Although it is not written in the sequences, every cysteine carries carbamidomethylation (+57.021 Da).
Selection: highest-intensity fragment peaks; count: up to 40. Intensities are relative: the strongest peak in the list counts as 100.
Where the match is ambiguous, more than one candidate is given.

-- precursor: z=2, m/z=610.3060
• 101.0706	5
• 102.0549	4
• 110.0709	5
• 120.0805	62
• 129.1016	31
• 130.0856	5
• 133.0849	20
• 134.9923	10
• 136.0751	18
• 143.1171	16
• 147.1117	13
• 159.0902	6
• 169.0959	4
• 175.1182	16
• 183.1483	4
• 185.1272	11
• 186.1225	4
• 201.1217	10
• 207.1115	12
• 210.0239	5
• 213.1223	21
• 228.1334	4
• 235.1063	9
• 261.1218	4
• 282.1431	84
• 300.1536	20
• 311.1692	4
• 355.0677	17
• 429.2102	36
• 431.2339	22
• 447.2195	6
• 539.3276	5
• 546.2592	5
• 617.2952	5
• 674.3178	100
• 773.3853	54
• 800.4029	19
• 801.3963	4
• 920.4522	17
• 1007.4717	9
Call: (+27.99)-AISFVGADQAGR
Estimated confidence: probable
Molecular formula: C52H82N16O18
Matched intensity: 71%
Bonds covered: 8 of 11
Organism: Dictyostelium discoideum
Stretches of unproven order: A1-I2, Q9-G11
Peak identities: 175.1182 (y1+), 431.2339 (y4+), 546.2592 (y5+), 617.2952 (y6+), 674.3178 (y7+), 773.3853 (y8+), 920.4522 (y9+), 213.1223 (b2+), 300.1536 (b3+), 447.2195 (b4+), 282.1431 (b3-H2O+), 429.2102 (b4-H2O+), 185.1272 (a2+), 201.1217 (int. IS), 207.1115 (int. SF-CO), 228.1334 (int. VGA), 235.1063 (int. SF), 101.0706 (Q immonium), 120.0805 (F immonium)

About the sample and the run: The study's record names Dictyostelium discoideum and Salmonella enterica subsp. enterica serovar Typhimurium str. 14028S. Sample details: fraction: gel slice 5. enzyme=trypsin. MS instrument: Q Exactive | fragmentation: HCD.